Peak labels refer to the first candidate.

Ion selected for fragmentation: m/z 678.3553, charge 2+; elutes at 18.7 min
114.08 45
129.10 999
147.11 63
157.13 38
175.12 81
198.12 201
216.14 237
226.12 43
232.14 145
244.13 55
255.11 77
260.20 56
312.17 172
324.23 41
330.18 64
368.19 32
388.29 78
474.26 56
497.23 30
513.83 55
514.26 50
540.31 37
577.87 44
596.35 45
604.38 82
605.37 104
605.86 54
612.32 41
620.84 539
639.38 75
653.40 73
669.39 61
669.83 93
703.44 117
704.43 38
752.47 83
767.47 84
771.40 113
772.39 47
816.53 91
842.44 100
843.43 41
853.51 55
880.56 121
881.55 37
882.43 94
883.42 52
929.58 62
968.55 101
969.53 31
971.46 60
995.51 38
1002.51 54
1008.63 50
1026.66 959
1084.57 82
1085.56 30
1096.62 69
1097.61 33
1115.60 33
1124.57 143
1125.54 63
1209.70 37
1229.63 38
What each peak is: 175.12 = y1 +R, 232.14 = y2 +G, 474.26 = y4 +IE, 771.40 = y7 +PAE, 842.44 = y8 +A, 1084.57 = y10 +LE, 620.84 = y11++ +R, 514.26 = b4, 882.43 = b8, 995.51 = b9 +I, 1124.57 = b10 +E, 612.32 = y11-NH3++, 255.11 = b2-NH3, 368.19 = b3-NH3, 497.23 = b4-NH3, 669.83 = parent-NH3++
Top candidate: DRLEAPAEIEGR - 0.99
PTMs: none | Theoretical neutral mass: 1354.6841 Da | Share of listed intensity explained: 25% | Cleavages seen: 8 of 11 | From protein: GTPase Der (der, A0A4P6HIC9) | Residues: 39-50 | Neutral mass: 1354.696 Da

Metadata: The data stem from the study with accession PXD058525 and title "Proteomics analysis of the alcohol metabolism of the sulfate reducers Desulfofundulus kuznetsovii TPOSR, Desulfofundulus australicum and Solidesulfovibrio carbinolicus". Experimental condition: material: cells; genotype: wild type; treatment: electron donor: methanol; dose: 20 mM; medium: sulfate basal medium with cobalt and vitamin B12; time: mid-exponential phase. The proteins had been digested by trypsin. Instrument: Orbitrap Exploris 480 (fragmentation by HCD).